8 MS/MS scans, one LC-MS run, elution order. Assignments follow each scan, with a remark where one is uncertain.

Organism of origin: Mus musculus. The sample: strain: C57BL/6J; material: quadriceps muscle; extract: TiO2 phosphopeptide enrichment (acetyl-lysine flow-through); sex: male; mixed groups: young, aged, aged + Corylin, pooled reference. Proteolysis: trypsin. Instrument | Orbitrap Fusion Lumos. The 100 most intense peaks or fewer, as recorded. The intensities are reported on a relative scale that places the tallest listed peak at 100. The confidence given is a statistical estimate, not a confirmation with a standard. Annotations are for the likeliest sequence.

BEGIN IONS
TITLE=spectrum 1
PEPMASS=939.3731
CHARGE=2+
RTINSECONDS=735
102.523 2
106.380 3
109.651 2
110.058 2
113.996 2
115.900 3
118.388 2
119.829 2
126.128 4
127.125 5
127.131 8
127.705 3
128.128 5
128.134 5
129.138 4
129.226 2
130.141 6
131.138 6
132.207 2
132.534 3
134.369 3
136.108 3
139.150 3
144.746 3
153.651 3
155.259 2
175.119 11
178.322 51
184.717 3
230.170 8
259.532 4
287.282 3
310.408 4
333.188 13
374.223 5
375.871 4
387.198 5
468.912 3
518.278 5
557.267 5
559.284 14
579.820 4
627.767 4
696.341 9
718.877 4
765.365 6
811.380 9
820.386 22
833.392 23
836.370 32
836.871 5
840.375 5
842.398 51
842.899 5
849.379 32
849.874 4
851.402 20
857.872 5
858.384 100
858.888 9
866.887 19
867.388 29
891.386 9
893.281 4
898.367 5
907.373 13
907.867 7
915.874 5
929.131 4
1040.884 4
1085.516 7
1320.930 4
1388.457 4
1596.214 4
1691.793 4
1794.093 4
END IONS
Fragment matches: no assignments
Likeliest peptide: unidentified

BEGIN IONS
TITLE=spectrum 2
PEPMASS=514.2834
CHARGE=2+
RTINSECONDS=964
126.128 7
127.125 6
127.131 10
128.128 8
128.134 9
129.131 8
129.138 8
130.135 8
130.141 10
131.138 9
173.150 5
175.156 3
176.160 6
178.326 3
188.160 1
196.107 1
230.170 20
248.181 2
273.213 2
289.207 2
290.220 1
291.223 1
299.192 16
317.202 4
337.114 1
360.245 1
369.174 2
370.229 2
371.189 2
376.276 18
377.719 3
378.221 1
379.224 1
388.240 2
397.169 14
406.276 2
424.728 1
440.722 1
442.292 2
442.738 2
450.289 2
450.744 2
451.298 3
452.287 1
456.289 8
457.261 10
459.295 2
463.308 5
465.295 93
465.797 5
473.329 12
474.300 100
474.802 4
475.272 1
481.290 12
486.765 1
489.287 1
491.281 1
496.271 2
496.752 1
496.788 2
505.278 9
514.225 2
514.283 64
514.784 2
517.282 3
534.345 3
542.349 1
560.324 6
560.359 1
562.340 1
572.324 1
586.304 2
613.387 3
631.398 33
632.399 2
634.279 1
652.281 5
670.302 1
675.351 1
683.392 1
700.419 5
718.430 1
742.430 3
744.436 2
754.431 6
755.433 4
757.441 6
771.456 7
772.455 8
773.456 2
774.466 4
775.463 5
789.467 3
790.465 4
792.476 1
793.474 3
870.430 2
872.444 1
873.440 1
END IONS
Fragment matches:
514.283,p++
631.398,y(4)
230.170,cleaved tag
376.276,y(1)
397.169,b(3)
130.141,tag reporter
127.131,tag reporter
131.138,tag reporter
505.278,p-H2O++
128.134,tag reporter
130.135,tag reporter
129.138,tag reporter
128.128,tag reporter
129.131,tag reporter
126.128,tag reporter
127.125,tag reporter
463.308,y(2)
534.345,y(3)
613.387,y(4)-H2O
514.784,p++ 13C
369.174,a(3)
632.399,y(4) 13C
634.279,b(6)-H2O
Likeliest peptide: (ac)-EQPPASK(tmt)
Confidence in the match: 0.35

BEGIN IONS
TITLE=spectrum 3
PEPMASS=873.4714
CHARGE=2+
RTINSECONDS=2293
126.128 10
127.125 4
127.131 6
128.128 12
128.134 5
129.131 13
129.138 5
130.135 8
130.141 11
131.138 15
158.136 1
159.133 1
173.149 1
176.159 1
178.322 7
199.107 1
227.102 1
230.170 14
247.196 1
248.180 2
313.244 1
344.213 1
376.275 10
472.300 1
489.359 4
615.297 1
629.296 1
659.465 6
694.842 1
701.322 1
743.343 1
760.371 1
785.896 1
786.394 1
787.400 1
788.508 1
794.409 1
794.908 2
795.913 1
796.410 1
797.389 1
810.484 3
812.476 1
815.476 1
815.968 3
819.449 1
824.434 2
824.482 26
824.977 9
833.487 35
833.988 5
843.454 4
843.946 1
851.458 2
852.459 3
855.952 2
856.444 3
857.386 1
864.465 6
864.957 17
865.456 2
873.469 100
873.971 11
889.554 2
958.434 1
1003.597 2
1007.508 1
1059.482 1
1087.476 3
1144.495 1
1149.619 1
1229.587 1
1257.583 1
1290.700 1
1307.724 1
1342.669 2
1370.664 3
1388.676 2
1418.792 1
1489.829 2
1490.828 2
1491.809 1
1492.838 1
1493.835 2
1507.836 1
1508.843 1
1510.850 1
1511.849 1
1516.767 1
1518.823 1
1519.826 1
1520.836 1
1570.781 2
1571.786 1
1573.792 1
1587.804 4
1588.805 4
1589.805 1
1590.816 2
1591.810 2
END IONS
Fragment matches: no assignments
Likeliest peptide: unassigned

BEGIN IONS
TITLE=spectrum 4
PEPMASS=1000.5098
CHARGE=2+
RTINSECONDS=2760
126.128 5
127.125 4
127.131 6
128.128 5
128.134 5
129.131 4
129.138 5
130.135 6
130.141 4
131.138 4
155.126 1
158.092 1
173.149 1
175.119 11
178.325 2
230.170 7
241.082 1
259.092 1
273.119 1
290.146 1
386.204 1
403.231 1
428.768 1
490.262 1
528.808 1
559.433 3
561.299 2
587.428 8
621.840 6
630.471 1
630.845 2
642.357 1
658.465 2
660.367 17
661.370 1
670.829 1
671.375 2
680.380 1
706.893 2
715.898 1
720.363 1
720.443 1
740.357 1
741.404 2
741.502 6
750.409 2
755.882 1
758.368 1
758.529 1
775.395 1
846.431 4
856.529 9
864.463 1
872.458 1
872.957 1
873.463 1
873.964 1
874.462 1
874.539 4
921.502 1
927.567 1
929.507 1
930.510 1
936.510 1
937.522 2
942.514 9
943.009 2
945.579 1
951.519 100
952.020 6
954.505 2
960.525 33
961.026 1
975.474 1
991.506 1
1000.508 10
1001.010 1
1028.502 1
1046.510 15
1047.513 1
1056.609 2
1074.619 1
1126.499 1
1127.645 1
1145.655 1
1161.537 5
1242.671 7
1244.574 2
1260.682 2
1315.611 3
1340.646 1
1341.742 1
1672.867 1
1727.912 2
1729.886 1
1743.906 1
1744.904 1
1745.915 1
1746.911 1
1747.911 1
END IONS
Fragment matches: no assignments
Likeliest peptide: unknown

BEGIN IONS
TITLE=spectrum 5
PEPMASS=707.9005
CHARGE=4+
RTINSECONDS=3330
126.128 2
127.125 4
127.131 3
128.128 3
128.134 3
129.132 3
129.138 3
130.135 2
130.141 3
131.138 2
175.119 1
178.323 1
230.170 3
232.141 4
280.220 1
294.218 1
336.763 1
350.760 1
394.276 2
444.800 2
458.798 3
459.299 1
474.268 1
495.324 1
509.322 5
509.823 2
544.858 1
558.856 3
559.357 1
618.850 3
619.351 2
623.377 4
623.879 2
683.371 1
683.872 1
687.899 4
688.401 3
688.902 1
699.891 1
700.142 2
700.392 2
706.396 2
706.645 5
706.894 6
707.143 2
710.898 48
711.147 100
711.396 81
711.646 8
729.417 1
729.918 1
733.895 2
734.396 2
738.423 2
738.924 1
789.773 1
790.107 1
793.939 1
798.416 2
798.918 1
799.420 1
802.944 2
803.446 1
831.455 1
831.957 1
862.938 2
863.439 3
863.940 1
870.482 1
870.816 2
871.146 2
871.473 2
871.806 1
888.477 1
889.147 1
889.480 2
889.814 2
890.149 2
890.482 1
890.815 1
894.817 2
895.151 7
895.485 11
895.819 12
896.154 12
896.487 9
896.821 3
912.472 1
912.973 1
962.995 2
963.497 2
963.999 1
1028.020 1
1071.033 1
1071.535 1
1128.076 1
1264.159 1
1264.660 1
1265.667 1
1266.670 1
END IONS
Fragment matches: no assignments
Likeliest peptide: unidentified

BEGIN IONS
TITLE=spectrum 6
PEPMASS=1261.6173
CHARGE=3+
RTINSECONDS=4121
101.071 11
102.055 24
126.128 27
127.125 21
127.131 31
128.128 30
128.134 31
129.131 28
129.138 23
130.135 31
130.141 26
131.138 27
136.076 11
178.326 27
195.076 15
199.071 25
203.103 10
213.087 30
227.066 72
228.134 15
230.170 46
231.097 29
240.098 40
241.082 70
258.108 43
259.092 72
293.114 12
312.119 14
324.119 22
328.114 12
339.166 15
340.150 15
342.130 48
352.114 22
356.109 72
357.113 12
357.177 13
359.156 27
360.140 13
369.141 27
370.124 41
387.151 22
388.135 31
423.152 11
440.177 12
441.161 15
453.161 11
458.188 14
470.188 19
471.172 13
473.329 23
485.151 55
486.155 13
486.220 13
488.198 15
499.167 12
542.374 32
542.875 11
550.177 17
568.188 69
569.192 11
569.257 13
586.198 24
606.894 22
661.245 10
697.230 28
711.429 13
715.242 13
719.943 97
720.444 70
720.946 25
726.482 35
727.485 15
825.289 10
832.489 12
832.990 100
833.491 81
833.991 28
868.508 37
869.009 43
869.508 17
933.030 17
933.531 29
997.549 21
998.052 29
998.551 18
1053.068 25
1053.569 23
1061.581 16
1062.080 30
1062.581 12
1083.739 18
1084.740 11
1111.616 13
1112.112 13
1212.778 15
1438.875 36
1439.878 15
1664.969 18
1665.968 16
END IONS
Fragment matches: no assignments
Likeliest peptide: no peptide assigned

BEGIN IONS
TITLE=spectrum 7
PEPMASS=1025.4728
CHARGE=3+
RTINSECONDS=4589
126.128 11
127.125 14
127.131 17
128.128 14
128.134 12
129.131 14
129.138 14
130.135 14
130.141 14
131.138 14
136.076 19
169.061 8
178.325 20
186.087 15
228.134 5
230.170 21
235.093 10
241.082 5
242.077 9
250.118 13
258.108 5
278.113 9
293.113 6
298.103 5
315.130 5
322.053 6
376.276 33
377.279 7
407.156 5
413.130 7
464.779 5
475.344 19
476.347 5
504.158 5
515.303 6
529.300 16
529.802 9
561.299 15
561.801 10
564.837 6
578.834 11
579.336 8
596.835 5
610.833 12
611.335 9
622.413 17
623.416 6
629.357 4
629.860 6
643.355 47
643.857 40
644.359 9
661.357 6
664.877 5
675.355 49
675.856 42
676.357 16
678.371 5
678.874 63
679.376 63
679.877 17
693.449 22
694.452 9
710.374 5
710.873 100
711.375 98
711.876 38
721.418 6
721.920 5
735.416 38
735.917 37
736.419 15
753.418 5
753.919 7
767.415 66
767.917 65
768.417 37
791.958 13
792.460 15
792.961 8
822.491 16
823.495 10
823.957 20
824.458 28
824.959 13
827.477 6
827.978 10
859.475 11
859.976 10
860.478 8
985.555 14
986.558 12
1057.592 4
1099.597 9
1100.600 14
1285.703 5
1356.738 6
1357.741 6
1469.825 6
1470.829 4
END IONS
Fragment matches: no assignments
Likeliest peptide: unassigned

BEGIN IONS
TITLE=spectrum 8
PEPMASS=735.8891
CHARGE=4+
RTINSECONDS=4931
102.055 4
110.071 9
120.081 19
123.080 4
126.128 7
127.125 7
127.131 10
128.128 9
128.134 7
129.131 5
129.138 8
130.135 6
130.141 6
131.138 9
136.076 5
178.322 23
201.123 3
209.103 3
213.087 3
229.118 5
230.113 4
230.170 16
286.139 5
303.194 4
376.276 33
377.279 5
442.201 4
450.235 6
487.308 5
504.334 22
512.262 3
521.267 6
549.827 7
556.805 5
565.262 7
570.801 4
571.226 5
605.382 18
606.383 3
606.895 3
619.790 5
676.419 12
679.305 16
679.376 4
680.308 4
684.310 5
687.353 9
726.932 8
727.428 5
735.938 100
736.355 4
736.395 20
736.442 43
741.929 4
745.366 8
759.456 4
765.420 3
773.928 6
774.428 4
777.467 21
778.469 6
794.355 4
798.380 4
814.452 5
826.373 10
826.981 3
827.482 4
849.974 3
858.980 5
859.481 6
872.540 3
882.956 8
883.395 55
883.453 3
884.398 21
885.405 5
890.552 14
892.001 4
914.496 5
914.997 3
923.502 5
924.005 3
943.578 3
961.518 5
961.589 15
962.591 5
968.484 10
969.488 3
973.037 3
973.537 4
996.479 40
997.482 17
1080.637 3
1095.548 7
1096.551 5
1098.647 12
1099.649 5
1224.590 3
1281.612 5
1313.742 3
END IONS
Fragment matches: no assignments
Likeliest peptide: no reliable match